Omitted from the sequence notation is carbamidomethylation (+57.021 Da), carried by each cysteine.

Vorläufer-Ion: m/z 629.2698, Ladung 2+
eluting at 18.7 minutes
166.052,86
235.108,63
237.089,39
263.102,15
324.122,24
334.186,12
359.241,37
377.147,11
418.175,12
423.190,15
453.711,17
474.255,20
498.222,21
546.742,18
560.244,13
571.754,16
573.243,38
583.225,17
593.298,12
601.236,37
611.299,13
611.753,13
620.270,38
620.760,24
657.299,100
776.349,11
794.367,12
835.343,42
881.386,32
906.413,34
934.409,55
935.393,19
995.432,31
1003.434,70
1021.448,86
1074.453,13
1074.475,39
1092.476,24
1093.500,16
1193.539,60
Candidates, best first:
1. DFNSHPHVSAM[Oxidation] (99%)
PTMs: oxidation on M11 | Formula: C53H76N16O18S | Calculated monoisotopic mass: 1256.5244 Da | Mass error: +0.5 ppm | Explained intensity: 84% | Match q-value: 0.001 | Source protein: Regulatory protein zeste (z, P09956) | Neutral mass: 1256.525 Da | Specificity: one end was not made by the enzyme
Annotation: 166.052 = y1; 235.108 = a2; 237.089 = y2; 263.102 = b2; 324.122 = y3; 334.186 = int. PHV; 377.147 = b3; 418.175 = b7++; 423.190 = y4; 498.222 = y9++; 546.742 = b10++; 560.244 = y5; 571.754 = y10++; 573.243 = a5; 583.225 = b5-H2O; 593.298 = y6-CH4SO; 601.236 = b5; 620.270 = prec-H2O++; 620.760 = prec-NH3++; 657.299 = y6; 776.349 = y7-H2O; 794.367 = y7; 835.343 = b7; 881.386 = y8; 906.413 = a8; 934.409 = b8; 995.432 = y9; 1003.434 = b9-H2O; 1021.448 = b9; 1074.475 = b10-H2O; 1092.476 = b10

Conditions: Sample species: Drosophila melanogaster. Proteolysis: trypsin. MS instrument: Orbitrap Fusion Lumos.